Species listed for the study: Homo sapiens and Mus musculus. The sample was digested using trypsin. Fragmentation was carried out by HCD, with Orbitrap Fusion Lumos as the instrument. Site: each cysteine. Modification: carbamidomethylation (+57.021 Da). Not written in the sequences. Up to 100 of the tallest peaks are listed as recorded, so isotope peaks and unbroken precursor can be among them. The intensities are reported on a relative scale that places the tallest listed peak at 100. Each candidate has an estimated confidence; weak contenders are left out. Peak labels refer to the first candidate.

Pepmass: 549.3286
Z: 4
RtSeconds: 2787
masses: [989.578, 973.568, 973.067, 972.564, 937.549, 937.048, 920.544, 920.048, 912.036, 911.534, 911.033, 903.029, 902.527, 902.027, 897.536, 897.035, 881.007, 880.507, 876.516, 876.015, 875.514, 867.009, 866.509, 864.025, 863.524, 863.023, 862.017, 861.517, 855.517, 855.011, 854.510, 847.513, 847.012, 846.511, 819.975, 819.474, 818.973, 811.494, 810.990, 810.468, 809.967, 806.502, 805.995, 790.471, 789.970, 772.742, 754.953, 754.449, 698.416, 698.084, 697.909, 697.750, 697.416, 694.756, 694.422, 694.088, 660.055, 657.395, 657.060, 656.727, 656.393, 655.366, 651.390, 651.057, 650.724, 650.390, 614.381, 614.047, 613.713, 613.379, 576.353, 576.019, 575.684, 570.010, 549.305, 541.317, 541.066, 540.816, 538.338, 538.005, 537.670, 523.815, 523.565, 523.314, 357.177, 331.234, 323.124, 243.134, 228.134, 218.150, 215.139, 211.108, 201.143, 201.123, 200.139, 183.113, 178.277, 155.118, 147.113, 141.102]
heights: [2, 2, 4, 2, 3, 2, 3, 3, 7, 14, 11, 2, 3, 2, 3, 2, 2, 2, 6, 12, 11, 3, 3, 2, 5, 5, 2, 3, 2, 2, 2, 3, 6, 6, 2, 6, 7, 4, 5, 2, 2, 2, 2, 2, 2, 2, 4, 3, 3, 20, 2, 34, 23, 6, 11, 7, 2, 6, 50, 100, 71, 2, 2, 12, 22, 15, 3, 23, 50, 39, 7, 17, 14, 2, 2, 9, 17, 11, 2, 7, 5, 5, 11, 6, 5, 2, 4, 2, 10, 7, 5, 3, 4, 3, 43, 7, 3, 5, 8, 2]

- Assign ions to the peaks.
  y1	147.113
y2	218.150
y3	331.234
y14++	805.995
y14+++	537.670
y15++	863.023
y15+++	575.684
y16+++	613.379
y17+++	656.393
y18+++	694.088
b2	228.134
b3	357.177
y2-NH3	201.123
y15-NH3++	854.510
b2-NH3	211.108
a2	200.139
a2 iso1	201.143
y14+++ iso1	538.005
y14+++ iso2	538.338
y15+++ iso1	576.019
y15+++ iso2	576.353
y16+++ iso1	613.713
y16+++ iso2	614.047
y16+++ iso3	614.381
y17+++ iso1	656.727
y17+++ iso2	657.060
y17+++ iso3	657.395
y18+++ iso1	694.422
y18+++ iso2	694.756
y14++ iso1	806.502
y15-NH3++ iso1	855.011
y15-NH3++ iso2	855.517
y15++ iso1	863.524
y15++ iso2	864.025

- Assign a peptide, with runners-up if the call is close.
  1. NLELNGLILRERDLTILAK 0.99

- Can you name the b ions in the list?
  b2 and b3.

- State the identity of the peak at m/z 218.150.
  mz=218.150; ion=y2; description=the last 2 residues (AK), charge 1+